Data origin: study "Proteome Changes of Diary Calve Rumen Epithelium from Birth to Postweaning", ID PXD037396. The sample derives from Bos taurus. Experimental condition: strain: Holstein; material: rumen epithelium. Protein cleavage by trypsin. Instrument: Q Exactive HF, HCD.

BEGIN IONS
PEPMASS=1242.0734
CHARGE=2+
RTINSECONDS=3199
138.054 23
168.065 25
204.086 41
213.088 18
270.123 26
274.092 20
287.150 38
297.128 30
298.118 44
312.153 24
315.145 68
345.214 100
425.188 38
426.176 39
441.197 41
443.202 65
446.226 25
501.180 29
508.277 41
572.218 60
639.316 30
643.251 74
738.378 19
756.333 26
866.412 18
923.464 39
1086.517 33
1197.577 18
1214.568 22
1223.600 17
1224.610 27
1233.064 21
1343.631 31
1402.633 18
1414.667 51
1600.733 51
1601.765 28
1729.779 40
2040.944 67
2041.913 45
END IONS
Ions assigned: 213.088 [int(PD)]; 287.150 [a2]; 298.118 [b2-17]; 312.153 [int(PDV)]; 315.145 [b2]; 345.214 [y3]; 425.188 [b3-18]; 426.176 [b3-17]; 441.197 [int(PDVE)]; 443.202 [b3]; 508.277 [y4]; 639.316 [y5]; 738.378 [y6]; 923.464 [y9]; 1086.517 [y10]; 1197.577 [y11-17]; 1214.568 [y11]; 1233.064 [precursor-18(2+)]; 1343.631 [y12]; 1414.667 [y13]; 1600.733 [y14]; 1729.779 [y15]; 2040.944 [y18]
Suggested sequence: QWQPDVEWAEQYGGAVMYPTK [0.99]
Chemical formula: C114H159N27O34S
Calculated mass: 2482.1263 Da
Error: +2.4 ppm
Matched intensity: 64%
Protein: NADH dehydrogenase [ubiquinone] iron-sulfur protein 2, mitochondrial (NDUFS2, P17694)
Residues whose order the peaks leave open: Q1-W2, P4-V6, G13-A15, P19-K21